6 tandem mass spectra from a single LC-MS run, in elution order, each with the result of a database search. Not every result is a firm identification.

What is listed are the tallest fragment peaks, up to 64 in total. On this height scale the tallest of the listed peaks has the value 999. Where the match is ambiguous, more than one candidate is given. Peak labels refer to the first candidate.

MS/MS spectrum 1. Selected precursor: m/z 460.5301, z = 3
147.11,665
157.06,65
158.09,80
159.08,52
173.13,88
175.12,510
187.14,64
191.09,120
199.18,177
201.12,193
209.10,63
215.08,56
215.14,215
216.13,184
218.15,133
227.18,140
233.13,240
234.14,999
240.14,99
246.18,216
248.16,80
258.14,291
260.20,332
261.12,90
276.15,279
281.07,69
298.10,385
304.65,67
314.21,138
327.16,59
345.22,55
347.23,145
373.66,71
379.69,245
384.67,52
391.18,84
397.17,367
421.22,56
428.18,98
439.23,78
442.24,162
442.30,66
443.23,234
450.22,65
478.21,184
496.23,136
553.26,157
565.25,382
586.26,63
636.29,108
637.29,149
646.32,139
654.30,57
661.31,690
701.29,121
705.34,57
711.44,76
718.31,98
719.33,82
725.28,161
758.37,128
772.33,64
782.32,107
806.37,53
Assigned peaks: y1 (147.11) | y2 (276.15) | y3 (391.18) | y4 (478.21) | y5 (565.25) | y6 (725.28) | b2 (298.10) | b3 (397.17) | b4 (496.23) | b5 (553.26) | b6 (654.30) | y2-18 (258.14) | b6-18 (636.29) | b6-18 isotope (637.29)
Candidate sequences:
  C[Carbamidomethyl]HVVGTC[Carbamidomethyl]SSDEK via the M+1 peak 0.99
Mods: carbamidomethylation on C1 and carbamidomethylation on C7
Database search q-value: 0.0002
Species: Rattus norvegicus
Observed mass: 1378.568 Da (M+1 peak)

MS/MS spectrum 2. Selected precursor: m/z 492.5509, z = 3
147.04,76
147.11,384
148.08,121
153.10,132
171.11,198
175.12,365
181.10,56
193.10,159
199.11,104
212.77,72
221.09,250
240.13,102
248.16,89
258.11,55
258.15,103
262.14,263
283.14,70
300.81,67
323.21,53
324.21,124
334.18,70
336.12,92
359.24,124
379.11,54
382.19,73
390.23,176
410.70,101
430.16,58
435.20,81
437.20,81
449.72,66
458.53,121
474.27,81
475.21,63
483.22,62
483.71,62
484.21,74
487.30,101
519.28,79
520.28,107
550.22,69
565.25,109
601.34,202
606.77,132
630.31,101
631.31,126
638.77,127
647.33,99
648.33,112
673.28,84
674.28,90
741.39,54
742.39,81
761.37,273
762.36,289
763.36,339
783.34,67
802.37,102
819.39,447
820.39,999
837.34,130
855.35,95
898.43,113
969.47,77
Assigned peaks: y1 (175.12) | y3 (359.24) | y4 (487.30) | y5 (601.34) | y6 (761.37) | y7 (898.43) | y7^2+ (449.72) | y8 (969.47) | y9^2+ (565.25) | y10^2+ (638.77) | y11^3+ (458.53) | b2 (199.11) | y10-64^2+ (606.77) | b2-18 (181.10) | a2 (171.11) | internal M[Oxidation]C[Carbamidomethyl]A (379.11)
Candidate sequences:
  TPM[Oxidation]C[Carbamidomethyl]AHC[Carbamidomethyl]NQAIR via the M+1 peak 0.99
Mods: oxidation on M3, carbamidomethylation on C4 and carbamidomethylation on C7
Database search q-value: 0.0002
Observed mass: 1474.631 Da (M+1 peak)

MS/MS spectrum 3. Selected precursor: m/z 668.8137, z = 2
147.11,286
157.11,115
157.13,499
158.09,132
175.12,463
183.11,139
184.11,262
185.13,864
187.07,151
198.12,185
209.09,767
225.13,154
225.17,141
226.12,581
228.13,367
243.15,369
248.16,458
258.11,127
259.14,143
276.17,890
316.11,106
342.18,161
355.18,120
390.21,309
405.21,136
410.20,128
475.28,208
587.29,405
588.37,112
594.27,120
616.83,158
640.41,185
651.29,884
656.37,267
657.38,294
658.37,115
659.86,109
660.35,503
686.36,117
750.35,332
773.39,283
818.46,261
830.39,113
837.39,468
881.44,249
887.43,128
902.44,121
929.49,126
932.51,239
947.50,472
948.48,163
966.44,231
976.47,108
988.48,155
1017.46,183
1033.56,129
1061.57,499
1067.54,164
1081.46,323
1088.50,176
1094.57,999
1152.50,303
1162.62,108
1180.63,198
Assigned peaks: y1 (175.12) | y5 (594.27) | y6 (651.29) | y7 (750.35) | y8 (837.39) | y9 (966.44) | y10 (1081.46) | y11 (1152.50) | b2 (185.13) | y1-18 (157.11) | y1-17 (158.09) | y6-64 (587.29) | y7-64 (686.36) | y8-64 (773.39) | y9-64 (902.44) | y10-64 (1017.46) | y11-64 (1088.50) | a2 (157.13) | internal AAD (258.11) | internal ADE (316.11)
Candidate sequences:
  LAADESVGTM[Oxidation]GNR 0.99
Mods: oxidation on M10
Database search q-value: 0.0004
Species: Rattus norvegicus
Observed mass: 1335.613 Da
Termini: one end was not made by the enzyme

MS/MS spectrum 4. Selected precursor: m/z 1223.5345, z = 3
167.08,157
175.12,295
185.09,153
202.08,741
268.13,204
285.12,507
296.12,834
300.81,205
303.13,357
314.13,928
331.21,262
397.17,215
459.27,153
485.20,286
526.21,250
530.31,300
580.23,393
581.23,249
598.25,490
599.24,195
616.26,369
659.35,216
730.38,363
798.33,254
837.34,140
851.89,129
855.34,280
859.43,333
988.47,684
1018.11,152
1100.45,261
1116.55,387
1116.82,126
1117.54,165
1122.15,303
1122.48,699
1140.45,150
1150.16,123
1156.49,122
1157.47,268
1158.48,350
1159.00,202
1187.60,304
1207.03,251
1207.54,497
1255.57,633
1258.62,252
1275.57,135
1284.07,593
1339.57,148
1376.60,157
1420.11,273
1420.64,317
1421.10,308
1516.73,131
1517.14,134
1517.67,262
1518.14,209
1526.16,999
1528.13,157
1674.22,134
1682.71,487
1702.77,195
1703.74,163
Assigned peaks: y1 (175.12) | y3 (331.21) | y4 (459.27) | y5 (530.31) | y6 (659.35) | y7 (730.38) | y8 (859.43) | y9 (988.47) | y10 (1116.55) | y11 (1187.60) | y12 (1258.62) | y14 (1516.73) | y16 (1702.77) | y16^2+ (851.89) | y22^2+ (1207.03) | y23^2+ (1255.57) | y24^2+ (1284.07) | y26^2+ (1376.60) | y27^2+ (1420.11) | y29^2+ (1526.16) | y32^2+ (1682.71) | y32^3+ (1122.15) | b2 (202.08) | b3 (303.13) | b6 (616.26) | b11 (1100.45) | b12 (1157.47) | y24-17^2+ (1275.57) | y25-17^2+ (1339.57) | y29-18^2+ (1517.14) | y29-17^2+ (1517.67) | y32-17^2+ (1674.22) | b3-18 (285.12) | b6-18 (598.25) | b12-17 (1140.45) | internal PS-18 (167.08) | internal PS (185.09) | internal PSE-18 (296.12) | internal PSE (314.13) | internal PDSGQ (485.20) | internal PSEPD (526.21) | y32^3+ isotope (1122.48) | y22^2+ isotope (1207.54)
Candidate sequences:
  NSTPSEPDSGQGPPPEEEEGEEEAAKEEAEAQGVR via the M+2 peak 0.99
Mods: none
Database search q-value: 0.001
Species: Rattus norvegicus
Observed mass: 3667.582 Da (M+2 peak)

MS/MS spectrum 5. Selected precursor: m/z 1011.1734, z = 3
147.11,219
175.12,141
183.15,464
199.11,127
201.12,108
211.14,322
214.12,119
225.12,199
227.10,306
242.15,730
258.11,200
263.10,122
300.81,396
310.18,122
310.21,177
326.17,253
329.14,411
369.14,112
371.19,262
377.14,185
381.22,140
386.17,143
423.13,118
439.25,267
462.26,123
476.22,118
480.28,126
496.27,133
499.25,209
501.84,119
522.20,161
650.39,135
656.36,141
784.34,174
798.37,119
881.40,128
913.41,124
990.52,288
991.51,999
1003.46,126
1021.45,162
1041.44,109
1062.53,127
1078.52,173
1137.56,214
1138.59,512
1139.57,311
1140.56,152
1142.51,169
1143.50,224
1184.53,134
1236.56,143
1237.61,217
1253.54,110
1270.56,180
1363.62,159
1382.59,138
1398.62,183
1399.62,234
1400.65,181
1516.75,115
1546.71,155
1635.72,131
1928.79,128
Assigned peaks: y1 (147.11) | y2 (310.18) | y3 (381.22) | y4 (480.28) | y6 (650.39) | y9 (991.51) | y9^2+ (496.27) | y10 (1138.59) | b2 (242.15) | b3 (371.19) | b4 (499.25) | b13 (1516.75) | b2-17 (225.12) | b8-17 (881.40) | internal NDV (329.14) | internal QEQ (386.17)
Candidate sequences:
  LQEQLGNDVVEKYDYVFPEN[Deamidated]GLVAYK 0.85
Mods: deamidation on N20
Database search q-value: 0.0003
Species: Rattus norvegicus
Observed mass: 3030.498 Da

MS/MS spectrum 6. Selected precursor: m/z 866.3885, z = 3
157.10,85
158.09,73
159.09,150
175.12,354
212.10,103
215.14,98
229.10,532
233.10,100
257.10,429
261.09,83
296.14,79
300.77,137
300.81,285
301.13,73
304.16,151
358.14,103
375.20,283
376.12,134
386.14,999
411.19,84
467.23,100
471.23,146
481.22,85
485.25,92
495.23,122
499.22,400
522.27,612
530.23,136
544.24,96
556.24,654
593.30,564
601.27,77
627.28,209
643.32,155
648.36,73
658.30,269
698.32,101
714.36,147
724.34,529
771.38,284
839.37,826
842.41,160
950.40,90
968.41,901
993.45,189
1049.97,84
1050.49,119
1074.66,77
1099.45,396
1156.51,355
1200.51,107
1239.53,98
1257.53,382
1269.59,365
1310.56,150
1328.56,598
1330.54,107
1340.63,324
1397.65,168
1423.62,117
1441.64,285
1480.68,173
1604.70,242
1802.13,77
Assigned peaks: y1 (175.12) | y2 (304.16) | y3 (375.20) | y4 (522.27) | y5 (593.30) | y6 (724.34) | y7 (839.37) | y8 (968.41) | y9 (1099.45) | y10 (1200.51) | y11 (1257.53) | y12 (1328.56) | y13 (1441.64) | y14 (1604.70) | y20^2+ (1049.97) | b2 (257.10) | b3 (386.14) | b4 (499.22) | b5 (556.24) | b6 (627.28) | b7 (698.32) | b10 (993.45) | b11 (1156.51) | b12 (1269.59) | b13 (1340.63) | b14 (1397.65) | y1-17 (158.09) | y7-18^2+ (411.19) | y8-18 (950.40) | y11-18 (1239.53) | y12-18 (1310.56) | y13-18 (1423.62) | b15-18 (1480.68) | a2 (229.10) | a3 (358.14) | a4 (471.23) | internal TM (233.10) | internal ME (261.09) | internal SAH (296.14) | internal HY (301.13) | internal MED (376.12) | internal AHYI (485.25)
Candidate sequences:
  C[Pyro-carbamidomethyl]LELGAASAHYIAGTMEDMAFAER 0.75
Observed mass: 2596.144 Da

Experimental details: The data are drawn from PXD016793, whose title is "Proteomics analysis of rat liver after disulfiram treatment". The sample originates from Rattus norvegicus. Liver homogenized in sodium deoxycholate buffer, reduced/alkylated (TCEP, chloroacetamide), trypsin digested, SDB-RPS StageTip cleanup; nanoLC C18 120 min gradient, Q Exactive HF-X DDA top20 HCD positive mode; MaxQuant LFQ. Experimental condition: strain: Sprague-Dawley; material: liver; treatment: none (standard diet alone); dose: 0 mg/kg body weight; medium: standard diet; time: 12 weeks. Enzyme: trypsin. The fragments were produced by HCD.